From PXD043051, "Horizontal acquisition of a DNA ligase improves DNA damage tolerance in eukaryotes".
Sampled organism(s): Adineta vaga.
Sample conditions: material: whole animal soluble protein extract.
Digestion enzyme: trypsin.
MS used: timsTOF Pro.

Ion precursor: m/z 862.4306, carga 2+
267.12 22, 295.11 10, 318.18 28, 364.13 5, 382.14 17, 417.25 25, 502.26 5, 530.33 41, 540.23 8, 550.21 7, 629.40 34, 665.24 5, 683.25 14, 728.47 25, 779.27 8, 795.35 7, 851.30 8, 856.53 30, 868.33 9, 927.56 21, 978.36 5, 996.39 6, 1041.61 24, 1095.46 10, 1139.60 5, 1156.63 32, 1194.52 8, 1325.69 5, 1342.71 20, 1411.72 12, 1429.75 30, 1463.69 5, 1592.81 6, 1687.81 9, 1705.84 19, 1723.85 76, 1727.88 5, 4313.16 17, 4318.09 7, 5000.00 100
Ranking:
  MYSWDNAQVVLVGNK - near certain, 99%
Mods: none
Elemental formula: C77H118N20O23S
Precursor mass error: +3.9 ppm
Bonds covered: 13 of 14
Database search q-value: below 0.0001
Precursor neutral mass: 1722.847 Da
Residues whose order the peaks leave open: N14-K15
Matched peaks:
prec 1723.85
y5 530.33
y6 629.40
y11 1156.63
y8 856.53
y13 1429.75
y3 318.18
y7 728.47
y4 417.25
y10 1041.61
a2 267.12
y9 927.56
y12 1342.71
b3 382.14
b5 683.25
b2 295.11
b9 1095.46
b7 868.33
b7-NH3 851.30
b10 1194.52
b4-H2O 550.21
y14 1592.81
b8 996.39
b5-H2O 665.24
b3-H2O 364.13
b13 1463.69
y12-NH3 1325.69
y11-NH3 1139.60